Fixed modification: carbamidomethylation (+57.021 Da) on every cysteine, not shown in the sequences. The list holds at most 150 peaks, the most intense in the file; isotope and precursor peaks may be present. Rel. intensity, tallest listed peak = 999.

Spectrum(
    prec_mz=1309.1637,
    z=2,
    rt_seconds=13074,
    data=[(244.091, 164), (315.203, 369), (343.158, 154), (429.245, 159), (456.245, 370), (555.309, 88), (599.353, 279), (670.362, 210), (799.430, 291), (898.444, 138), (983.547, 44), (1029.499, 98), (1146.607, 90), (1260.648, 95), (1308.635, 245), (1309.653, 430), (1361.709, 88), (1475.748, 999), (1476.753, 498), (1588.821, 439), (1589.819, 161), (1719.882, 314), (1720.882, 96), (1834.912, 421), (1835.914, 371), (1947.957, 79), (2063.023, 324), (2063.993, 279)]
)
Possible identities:
1. VLDQVDLDMINTNYALEAGLNPAK (0.99)
PTMs: none
Formula: C114H185N29O39S
Theoretical neutral mass: 2616.3105 Da
Precursor mass error: +0.9 ppm
Bond coverage: 15 of 23
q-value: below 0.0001
Observed mass: 2616.313 Da
Residues whose order the peaks leave open: V1-Q4, D6-L7, A15-L16, G19-L20, P22-K24
Peak labels: 244.09: int(DQ), 315.20: y3, 343.16: int(DQV), 429.25: y4, 456.25: b4, 555.31: b5, 599.35: y6, 799.43: y8, 898.44: b8, 983.55: y10, 1029.50: b9, 1146.61: y11, 1260.65: y12, 1361.71: y13, 1475.75: y14, 1476.75: y14 iso1, 1588.82: y15, 1589.82: y15 iso1, 1719.88: y16, 1720.88: y16 iso1, 1834.91: y17, 1835.91: y17 iso1, 1947.96: b17, 2063.02: y19

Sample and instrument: The sample material stems from Pseudomonas putida KT2440. Sample conditions: strain: PaW85 (KT2440 isogenic); material: whole cells; genotype: truA deletion; medium: M9 glucose + casamino acids; time: mid-log phase. Peptides were produced with trypsin as the protease. The peptides were measured on LTQ Orbitrap XL.